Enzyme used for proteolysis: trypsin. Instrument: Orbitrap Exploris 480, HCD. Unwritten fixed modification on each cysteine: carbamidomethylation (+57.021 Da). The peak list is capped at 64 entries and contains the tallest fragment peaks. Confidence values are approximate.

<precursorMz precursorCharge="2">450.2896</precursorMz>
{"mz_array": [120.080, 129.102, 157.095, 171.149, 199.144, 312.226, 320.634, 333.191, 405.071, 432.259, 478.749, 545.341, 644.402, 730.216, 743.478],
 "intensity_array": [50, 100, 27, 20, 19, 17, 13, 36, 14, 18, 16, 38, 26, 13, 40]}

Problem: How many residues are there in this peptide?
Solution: It has 8 residues.

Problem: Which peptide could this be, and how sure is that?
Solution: GVVVLVWK
Assignment confidence: 99%
Other contenders: none

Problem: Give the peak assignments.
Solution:
* 129.102 = a2
* 743.478 = y6
* 545.341 = y4
* 333.191 = y2
* 157.095 = b2
* 644.402 = y5
* 171.149 = int VV-CO
* 199.144 = int VV
* 432.259 = y3
* 312.226 = int VVL

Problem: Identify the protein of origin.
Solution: Neuroglian (sax-7, Q53U87), residues 1012 to 1019.

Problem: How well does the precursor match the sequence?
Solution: The calculated value is m/z 450.2893, and the resulting error is +0.7 ppm.

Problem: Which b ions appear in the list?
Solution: b2.

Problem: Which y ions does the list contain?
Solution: y2, y3, y4, y5 and y6.